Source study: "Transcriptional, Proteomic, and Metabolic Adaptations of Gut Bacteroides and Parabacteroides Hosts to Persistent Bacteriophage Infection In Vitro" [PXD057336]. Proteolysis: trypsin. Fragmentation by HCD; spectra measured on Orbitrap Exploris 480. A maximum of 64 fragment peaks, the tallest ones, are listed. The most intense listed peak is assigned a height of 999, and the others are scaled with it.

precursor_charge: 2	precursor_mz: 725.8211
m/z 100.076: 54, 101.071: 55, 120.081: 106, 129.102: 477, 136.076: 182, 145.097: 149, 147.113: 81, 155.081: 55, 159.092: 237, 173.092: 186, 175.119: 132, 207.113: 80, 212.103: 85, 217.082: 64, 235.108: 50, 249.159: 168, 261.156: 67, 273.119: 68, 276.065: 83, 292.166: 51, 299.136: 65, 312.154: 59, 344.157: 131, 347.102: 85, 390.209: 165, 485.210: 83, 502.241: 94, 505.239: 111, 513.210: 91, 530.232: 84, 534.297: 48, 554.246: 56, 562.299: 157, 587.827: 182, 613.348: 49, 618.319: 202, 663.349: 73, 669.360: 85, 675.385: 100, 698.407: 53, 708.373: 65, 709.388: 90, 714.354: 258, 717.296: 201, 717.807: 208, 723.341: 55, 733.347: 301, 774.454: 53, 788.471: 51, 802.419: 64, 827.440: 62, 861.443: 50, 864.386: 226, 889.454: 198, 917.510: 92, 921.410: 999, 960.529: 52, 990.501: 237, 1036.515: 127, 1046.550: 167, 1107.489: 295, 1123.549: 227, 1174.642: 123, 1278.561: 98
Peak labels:
- 145.10: a(2)
- 155.08: b(2)-18
- 159.09: imm. W
- 173.09: b(2)
- 175.12: y(1)
- 212.10: b(3)-18
- 273.12: int. TGN
- 344.16: b(4)
- 390.21: y(3)
- 502.24: a(5)
- 505.24: y(4)
- 513.21: b(5)-17
- 530.23: b(5)
- 554.25: y(9)^2
- 618.32: y(5)
- 733.35: y(6)
- 864.39: y(7)
- 921.41: y(8)
- 1107.49: y(9)
- 1278.56: y(11)
Call: ATGNWGMDLDNTR
Confidence in the match: confident, 99%
Lower-ranked matches: none
Theoretical neutral mass: 1449.6307 Da | Precursor error: -2.1 ppm | Matched intensity: 43% | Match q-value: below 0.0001 | Residues whose order the peaks leave open: A1-T2, G3-N4, N11-T12